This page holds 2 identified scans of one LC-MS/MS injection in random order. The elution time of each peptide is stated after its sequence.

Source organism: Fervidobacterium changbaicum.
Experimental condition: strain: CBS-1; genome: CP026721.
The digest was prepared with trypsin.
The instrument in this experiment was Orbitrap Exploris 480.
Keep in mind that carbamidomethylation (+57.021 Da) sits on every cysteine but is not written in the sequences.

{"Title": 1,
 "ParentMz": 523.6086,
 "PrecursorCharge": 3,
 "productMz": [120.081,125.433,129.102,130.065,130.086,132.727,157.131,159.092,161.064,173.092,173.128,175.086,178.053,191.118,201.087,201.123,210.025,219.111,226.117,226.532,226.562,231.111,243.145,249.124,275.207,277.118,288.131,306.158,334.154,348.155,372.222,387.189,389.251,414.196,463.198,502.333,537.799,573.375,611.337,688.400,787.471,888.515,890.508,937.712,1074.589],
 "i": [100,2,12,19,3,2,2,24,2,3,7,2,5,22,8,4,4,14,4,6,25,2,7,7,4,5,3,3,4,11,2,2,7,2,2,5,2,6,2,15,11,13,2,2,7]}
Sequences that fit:
- FAEFWTVDAINKK [near certain, 99%]
Labelled peaks:
imm F	120.081
imm W	159.092
a2	191.118
y6	688.400
b2	219.111
y8	888.515
y1-H2O	129.102
y7	787.471
b3	348.155
int(AE)	201.087
y3	389.251
int(TV-CO)	173.128
y9	1074.589
int(NK)	243.145
int(EF-CO)	249.124
y5	573.375
y4	502.333
int(EF)	277.118
int(FW)	334.154
y2	275.207
int(TV)	201.123
int(FW-CO)	306.158
int(AE-CO)	173.092
y1-NH3	130.086
int(TVDA)	387.189
y9²⁺	537.799
int(EFW)	463.198
y10²⁺	611.337
y3-NH3	372.222
int(DAIN)	414.196
RT (min): 71.0

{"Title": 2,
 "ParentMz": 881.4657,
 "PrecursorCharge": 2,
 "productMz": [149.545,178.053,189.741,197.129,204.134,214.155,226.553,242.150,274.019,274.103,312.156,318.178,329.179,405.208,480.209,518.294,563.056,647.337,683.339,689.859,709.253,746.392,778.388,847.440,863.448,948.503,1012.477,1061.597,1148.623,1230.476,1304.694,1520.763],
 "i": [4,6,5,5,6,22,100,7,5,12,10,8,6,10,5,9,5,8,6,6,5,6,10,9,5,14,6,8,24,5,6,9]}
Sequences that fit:
- QLSEGVSLTTVELSNGK [near certain, 99%]
Labelled peaks:
y11	1148.623
a2	214.155
y9	948.503
int(SEG)	274.103
y4	405.208
b3-NH3	312.156
y15	1520.763
y5	518.294
y8	847.440
y3	318.178
y6	647.337
y10	1061.597
b2	242.150
b3	329.179
y2	204.134
y13	1304.694
b7-H2O	683.339
y7	746.392
RT (min): 65.0